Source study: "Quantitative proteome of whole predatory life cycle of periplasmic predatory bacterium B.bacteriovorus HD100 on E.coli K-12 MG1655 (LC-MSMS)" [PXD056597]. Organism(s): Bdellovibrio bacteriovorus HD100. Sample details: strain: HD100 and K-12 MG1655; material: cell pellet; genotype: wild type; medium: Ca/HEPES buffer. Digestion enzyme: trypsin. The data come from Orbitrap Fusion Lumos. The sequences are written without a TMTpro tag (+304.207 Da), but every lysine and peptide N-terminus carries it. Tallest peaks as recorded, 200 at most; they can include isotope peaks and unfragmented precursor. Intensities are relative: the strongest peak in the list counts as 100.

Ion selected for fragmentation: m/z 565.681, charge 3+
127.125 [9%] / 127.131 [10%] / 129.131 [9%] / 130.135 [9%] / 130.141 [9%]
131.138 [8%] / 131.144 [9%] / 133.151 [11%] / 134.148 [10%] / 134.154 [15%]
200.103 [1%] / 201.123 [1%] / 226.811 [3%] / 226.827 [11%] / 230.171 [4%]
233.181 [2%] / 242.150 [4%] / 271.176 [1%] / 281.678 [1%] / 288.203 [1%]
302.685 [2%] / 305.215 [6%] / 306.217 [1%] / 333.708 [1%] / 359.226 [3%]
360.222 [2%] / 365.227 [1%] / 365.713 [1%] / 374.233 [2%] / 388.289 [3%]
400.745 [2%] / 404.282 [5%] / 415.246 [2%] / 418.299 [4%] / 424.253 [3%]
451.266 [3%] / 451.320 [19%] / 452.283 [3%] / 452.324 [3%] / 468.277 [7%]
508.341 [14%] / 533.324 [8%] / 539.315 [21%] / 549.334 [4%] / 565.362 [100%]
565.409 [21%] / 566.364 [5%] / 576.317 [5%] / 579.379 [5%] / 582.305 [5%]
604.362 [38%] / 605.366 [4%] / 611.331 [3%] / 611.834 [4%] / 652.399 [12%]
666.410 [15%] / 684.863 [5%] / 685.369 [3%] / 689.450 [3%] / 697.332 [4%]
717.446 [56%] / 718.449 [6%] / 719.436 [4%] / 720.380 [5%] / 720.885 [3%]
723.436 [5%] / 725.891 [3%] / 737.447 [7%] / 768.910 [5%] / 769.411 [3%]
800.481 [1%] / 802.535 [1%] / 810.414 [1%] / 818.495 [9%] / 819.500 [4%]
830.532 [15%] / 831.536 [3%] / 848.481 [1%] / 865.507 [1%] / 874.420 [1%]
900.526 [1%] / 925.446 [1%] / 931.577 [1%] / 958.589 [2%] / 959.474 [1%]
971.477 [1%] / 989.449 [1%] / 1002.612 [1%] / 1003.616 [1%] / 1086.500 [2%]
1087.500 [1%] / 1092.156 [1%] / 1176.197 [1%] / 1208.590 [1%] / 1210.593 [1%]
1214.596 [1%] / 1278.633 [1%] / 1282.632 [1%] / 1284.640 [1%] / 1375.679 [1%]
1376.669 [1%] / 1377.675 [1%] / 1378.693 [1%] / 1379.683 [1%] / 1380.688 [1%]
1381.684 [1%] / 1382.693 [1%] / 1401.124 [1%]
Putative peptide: VEALLQATGGK
ID confidence: near certain, 99%
Molecular formula: C63[13C]14H133N15[15N]4O22 | Monoisotopic mass: 1694.0224 Da | Share of listed intensity explained: 50% | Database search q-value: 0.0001 | Organism: Bdellovibrio bacteriovorus
Ions assigned:
y1 451.320
y2 508.341
y4 666.410
y4++ 333.708
y5 737.447
y6 865.507
b1 404.282
b2 533.324
b3 604.362
b4 717.446
b5 830.532
b6 958.589
y5-H2O 719.436
y5-H2O++ 360.222
y6-NH3 848.481
y6-H2O++ 424.253
a4 689.450
a5 802.535
int QA 200.103
int LQ 242.150
cleaved tag 305.215
reporter 127.125
reporter 127.131
reporter 129.131
reporter 130.135
reporter 130.141
reporter 131.138
reporter 131.144
reporter 133.151
reporter 134.148
reporter 134.154
cleaved tag isotope 306.217
y1 isotope 452.324
b3 isotope 605.366
b4 isotope 718.449
b5 isotope 831.536